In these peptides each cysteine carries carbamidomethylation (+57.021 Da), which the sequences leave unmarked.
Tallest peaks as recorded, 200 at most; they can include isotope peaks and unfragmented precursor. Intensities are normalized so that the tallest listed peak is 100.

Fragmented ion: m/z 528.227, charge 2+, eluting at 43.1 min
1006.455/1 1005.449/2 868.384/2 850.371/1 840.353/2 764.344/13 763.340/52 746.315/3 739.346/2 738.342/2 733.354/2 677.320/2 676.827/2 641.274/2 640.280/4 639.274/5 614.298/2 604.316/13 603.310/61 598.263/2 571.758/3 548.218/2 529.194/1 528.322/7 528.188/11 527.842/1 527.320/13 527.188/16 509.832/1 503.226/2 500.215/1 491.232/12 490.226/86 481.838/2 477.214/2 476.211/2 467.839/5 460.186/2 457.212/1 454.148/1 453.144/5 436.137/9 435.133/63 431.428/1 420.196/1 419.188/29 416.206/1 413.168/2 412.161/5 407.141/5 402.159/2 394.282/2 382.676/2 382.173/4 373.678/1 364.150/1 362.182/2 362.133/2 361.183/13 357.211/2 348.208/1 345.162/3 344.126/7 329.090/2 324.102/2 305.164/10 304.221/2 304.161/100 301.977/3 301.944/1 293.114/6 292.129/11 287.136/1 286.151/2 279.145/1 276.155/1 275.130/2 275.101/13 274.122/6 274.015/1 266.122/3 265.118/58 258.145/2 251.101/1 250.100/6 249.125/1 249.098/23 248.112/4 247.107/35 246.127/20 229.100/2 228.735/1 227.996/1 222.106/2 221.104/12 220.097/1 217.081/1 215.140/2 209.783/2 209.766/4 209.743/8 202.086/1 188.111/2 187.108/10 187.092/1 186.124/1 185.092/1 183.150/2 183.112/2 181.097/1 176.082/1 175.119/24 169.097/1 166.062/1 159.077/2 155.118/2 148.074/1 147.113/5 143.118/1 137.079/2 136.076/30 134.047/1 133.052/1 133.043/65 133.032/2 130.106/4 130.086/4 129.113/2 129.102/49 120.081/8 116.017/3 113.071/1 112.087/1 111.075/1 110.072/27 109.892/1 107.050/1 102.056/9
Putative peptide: EYCLADER
Confidence: near certain
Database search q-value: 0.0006
Ion assignments:
a(1): 102.056
R-NH3 immonium: 112.087
R immonium: 129.113
C(cam) immonium: 133.043
C(cam) immonium M+1: 134.047
Y immonium: 136.076
Y immonium M+1: 137.079
y(1): 175.119
internal-CL-CO: 246.127
a(2): 265.118
a(2) M+1: 266.122
internal-CL: 274.122
b(2)-H2O: 275.101
y(2)-H2O: 286.151
y(2)-NH3: 287.136
b(2): 293.114
y(2): 304.161
y(2) M+1: 305.164
internal-YC: 324.102
internal-CLA: 345.162
y(6)++: 382.173
y(6)++ M+1: 382.676
y(3)-NH3: 402.159
y(3): 419.188
b(3)-H2O: 435.133
b(3)-H2O M+1: 436.137
b(3): 453.144
b(3) M+1: 454.148
internal-CLAD: 460.186
y(4): 490.226
y(4) M+1: 491.232
b(4)-H2O: 548.218
y(5): 603.310
y(5) M+1: 604.316
y(6)-NH3: 746.315
y(6): 763.340
y(6) M+1: 764.344

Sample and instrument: The origin of the sample is Arabidopsis thaliana. Sample details: strain: Columbia-0; genotype: wild type. Proteins were cut into peptides with trypsin. Precursors were fragmented using HCD; instrument: Q Exactive HF.